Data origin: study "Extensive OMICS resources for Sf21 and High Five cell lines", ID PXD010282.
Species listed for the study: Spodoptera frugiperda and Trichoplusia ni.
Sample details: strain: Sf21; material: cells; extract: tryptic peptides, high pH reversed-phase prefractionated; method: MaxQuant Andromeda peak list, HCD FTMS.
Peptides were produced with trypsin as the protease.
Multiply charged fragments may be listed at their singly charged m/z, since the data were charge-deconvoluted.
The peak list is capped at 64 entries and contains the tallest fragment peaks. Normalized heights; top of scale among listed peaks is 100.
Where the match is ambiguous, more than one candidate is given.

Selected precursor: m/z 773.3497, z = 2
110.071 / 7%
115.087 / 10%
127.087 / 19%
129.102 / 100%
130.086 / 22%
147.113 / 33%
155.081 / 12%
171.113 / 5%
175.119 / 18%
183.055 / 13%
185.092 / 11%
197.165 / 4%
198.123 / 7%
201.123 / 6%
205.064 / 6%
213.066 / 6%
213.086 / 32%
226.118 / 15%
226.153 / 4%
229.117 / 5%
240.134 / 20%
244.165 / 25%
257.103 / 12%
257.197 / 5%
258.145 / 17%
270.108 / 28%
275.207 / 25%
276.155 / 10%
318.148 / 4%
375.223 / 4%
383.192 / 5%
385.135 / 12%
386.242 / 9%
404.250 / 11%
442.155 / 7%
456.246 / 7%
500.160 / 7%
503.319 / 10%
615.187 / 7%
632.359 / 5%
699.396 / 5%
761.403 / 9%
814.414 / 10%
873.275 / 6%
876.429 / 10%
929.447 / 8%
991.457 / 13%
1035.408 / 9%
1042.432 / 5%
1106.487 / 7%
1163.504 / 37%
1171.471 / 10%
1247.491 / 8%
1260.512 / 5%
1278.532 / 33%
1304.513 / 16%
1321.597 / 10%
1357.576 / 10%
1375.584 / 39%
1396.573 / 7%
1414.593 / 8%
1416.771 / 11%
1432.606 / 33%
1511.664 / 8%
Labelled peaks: y_1 +K at 147.11 | y_2 +K at 275.21 | y_3 +E at 404.25 | y_4 +V at 503.32 | y_5 +E at 632.36 | y_6 +E at 761.40 | y_7 +D at 876.43 | y_8 +D at 991.46 | y_9 +D at 1106.49 | y_10 +G at 1163.50 | y_11 +D at 1278.53 | y_12 +P at 1375.58 | y_13 +G at 1432.61 | b_2 +LG at 171.11 | b_4 +PD at 383.19 | y_1-H2O at 129.10 | y_1-NH3 at 130.09 | y_2-H2O at 257.20 | y_3-H2O at 386.24 | y_11-H2O at 1260.51 | y_12-H2O at 1357.58 | y_13-H2O at 1414.59 | GPD internal at 270.11 | PDGD internal at 385.14 | PDGDD internal at 500.16 | PDGDDD internal at 615.19
Sequence: LGPDGDDDEEVEKK
Probability correct: 0.99
Error: +0.4 ppm
Intensity explained: 55%
Bonds covered: 13 of 13
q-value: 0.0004
Measured neutral mass: 1544.685 Da